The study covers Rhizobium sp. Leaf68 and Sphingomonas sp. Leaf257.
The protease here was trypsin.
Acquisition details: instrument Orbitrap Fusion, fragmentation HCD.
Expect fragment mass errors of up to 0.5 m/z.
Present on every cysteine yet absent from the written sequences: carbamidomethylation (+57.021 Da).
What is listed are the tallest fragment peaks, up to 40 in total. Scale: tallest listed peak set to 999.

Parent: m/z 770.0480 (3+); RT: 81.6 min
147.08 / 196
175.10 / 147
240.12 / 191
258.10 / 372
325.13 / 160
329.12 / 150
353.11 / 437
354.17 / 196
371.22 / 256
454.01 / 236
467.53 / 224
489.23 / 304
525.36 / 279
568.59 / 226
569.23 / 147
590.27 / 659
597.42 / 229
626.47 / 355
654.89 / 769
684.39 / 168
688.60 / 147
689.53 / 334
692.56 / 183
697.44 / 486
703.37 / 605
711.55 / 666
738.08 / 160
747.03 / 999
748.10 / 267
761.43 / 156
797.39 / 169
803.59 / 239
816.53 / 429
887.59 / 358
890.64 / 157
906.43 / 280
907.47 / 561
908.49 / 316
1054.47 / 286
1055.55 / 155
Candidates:
- DWRPEIHDSDGLALLTGAGER [99%]
Molecular formula: C99H154N30O34 | Calculated mass: 2307.1244 Da | Precursor mass error: -1.0 ppm | Share of listed intensity explained: 53% | Bonds covered: 12 of 20 | Precursor neutral mass: 2307.122 Da | Residues whose order the peaks leave open: D1-E5, H7-D8, G17-E20
Interpreted peaks: 175.10 = y1 | 489.23 = y5 | 590.27 = y6 | 703.37 = y7 | 816.53 = y8 | 887.59 = y9 | 684.39 = b5 | 797.39 = b6 | 525.36 = b8++ | 569.23 = b9++ | 626.47 = b10++ | 654.89 = b11++ | 711.55 = b12++ | 747.03 = b13++ | 803.59 = b14++ | 738.08 = b13-H2O++ | 906.43 = a7